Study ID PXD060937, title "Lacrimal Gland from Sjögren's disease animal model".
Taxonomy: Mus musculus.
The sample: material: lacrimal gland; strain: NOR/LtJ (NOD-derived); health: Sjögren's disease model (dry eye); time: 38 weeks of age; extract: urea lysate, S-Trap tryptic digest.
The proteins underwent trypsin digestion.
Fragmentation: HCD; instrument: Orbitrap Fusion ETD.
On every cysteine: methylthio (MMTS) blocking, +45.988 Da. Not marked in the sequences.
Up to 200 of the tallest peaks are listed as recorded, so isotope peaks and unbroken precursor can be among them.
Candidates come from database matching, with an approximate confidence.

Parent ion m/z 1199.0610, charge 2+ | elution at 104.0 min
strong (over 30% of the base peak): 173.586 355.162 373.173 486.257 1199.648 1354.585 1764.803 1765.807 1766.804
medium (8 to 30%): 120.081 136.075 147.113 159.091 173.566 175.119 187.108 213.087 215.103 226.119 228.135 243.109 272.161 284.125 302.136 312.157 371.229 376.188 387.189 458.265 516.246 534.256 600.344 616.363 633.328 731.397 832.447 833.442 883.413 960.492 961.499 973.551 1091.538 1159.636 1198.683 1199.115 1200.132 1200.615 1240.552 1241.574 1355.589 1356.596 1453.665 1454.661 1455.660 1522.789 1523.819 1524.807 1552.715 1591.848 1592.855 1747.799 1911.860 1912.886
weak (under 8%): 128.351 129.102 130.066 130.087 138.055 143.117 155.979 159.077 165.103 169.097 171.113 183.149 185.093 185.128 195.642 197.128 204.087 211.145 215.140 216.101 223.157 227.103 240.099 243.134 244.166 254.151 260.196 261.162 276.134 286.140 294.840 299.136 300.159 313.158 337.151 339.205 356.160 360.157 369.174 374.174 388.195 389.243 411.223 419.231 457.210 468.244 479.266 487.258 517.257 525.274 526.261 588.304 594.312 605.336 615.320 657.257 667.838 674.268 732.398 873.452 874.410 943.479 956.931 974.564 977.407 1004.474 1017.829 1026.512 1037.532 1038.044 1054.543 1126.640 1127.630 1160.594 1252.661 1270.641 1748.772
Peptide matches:
1. DVSALFPDVVNCMQTDNLELK [near certain, 99%]
Mods: only the fixed ones
Calculated mass: 2396.1062 Da
Mass error: +0.5 ppm
Cleavages seen: 17 of 20
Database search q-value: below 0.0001
Protein: AP-1 complex subunit beta-1 (Ap1b1, O35643)
Taxon: Mus musculus
Measured neutral mass: 2396.107 Da
Stretches of unproven order: D1-V2, P7-D8, N17-L18
Ion assignments:
120.08 imm F
129.10 y(1)-H2O
130.09 y(1)-NH3
147.11 y(1)
159.08 SA internal
185.09 PD-CO internal
185.13 AL internal
187.11 a(2)
213.09 PD internal
215.10 b(2)
215.14 LE-CO internal
228.14 NL internal
243.13 LE internal
254.15 SAL-H2O internal
260.20 y(2)
261.16 LF internal
272.16 SAL internal
284.13 b(3)-H2O
302.14 b(3)
312.16 PDV internal
313.16 PDV internal iso1
355.16 b(4)-H2O
360.16 FPD internal
371.23 y(3)-H2O
373.17 b(4)
374.17 b(4) iso1
389.24 y(3)
411.22 PDVV internal
419.23 SALF internal
458.27 a(5)
468.24 b(5)-H2O
486.26 b(5)
487.26 b(5) iso1
605.34 a(6)
615.32 b(6)-H2O
616.36 y(5)
633.33 b(6)
674.27 PDVVNC internal
731.40 y(6)
732.40 y(6) iso1
832.45 y(7)
833.44 y(7) iso1
943.48 y(8)-NH3
960.49 y(8)
961.50 y(8) iso1
1004.47 y(17)-NH3(2+)
1091.54 y(9)
1240.55 y(10)
1354.59 y(11)
1355.59 y(11) iso1
1356.60 y(11) iso2
1453.67 y(12)
1454.66 y(12) iso1
1455.66 y(12) iso2
1552.72 y(13)
1747.80 y(15)-NH3
1764.80 y(15)
1765.81 y(15) iso1
1766.80 y(15) iso2
1911.86 y(16)